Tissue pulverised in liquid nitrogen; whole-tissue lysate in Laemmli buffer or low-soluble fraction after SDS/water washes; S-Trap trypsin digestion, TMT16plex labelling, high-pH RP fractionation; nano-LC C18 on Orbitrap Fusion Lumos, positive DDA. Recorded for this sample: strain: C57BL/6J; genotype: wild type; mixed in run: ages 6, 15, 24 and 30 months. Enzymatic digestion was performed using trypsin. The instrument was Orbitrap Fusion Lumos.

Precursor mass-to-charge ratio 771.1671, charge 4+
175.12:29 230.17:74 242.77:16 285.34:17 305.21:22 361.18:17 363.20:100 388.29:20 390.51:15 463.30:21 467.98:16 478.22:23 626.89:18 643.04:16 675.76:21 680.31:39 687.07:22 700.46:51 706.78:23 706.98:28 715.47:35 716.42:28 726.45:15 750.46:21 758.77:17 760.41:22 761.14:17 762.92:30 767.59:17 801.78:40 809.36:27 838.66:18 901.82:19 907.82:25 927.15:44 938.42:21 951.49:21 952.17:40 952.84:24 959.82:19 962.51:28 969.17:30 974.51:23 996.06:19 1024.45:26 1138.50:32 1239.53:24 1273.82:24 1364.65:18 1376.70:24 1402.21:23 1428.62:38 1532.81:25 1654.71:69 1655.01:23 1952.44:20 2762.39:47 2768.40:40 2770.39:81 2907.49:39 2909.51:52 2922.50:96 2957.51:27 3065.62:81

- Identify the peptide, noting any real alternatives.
  (tmtpro)-K(tmtpro)STAK(tmtpro)PESTTNSQETTDSTR (prob. 99%)

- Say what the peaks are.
  363.20 y_3, 2907.49 b_19, 680.31 y_6, 1138.50 y_10, 175.12 y_1, 809.36 y_7, 1024.45 y_9, 1239.53 y_11, 478.22 y_4, 1655.01 b_7, 305.21 cleaved tag, 463.30 b_3 2+

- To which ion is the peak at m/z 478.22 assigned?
  You are looking at y_4 at m/z 478.22, which corresponds to the last 4 residues (DSTR), charge 1+.

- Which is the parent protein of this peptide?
  Proline rich basic protein 1 (Prob1, A0A087WR45), residues 270 to 289.